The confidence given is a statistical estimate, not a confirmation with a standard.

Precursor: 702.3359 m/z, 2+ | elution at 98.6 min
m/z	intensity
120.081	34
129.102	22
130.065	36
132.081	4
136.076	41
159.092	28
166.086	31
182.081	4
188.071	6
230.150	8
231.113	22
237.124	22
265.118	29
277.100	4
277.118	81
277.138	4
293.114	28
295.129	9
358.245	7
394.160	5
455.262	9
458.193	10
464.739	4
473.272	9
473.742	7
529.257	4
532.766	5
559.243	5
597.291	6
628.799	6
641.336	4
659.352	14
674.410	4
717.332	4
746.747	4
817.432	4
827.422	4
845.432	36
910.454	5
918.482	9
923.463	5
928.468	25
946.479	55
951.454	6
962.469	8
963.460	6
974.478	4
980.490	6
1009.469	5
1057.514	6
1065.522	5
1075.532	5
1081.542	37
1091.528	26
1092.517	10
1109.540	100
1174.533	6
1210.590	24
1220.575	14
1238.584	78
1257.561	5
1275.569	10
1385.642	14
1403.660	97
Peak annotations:
166.086,y1
295.129,y2
458.193,y3
559.243,y4
1275.569,y9
230.150,b2
358.245,b3
473.272,b4
659.352,b5
845.432,b6
946.479,b7
473.742,b7^2
1109.540,b8
1238.584,b9
277.118,y2-H2O
1257.561,y9-H2O
455.262,b4-H2O
641.336,b5-H2O
827.422,b6-H2O
928.468,b7-H2O
464.739,b7-H2O^2
1091.528,b8-H2O
1092.517,b8-NH3
1220.575,b9-H2O
817.432,a6
918.482,a7
1081.542,a8
1210.590,a9
1403.660,p
237.124,internal TY-CO
265.118,internal TY
293.114,internal YE
394.160,internal TYE
120.081,Imm-F
136.076,Imm-Y
159.092,Imm-W
Matches:
1) KTKDWWTYEF, secure
Mods: none; Molecular formula: C69H90N14O18; Calculated monoisotopic mass: 1402.6558 Da; Bond coverage: 9 of 9; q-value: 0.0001; Source protein: Protein OS-9 (OS9, Q13438); Residues: 113-122; Protein's organism: Homo sapiens; Precursor neutral mass: 1402.657 Da

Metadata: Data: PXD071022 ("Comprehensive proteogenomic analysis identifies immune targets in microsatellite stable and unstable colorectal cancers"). Organism of origin: Homo sapiens. The sample: material: primary tumor tissue (colon); clinical group: colorectal adenocarcinoma; extract: HLA class I peptides (W6/32 immunoprecipitation). A protease was not used on the sample before the peptides were measured. MS used: Orbitrap Ascend.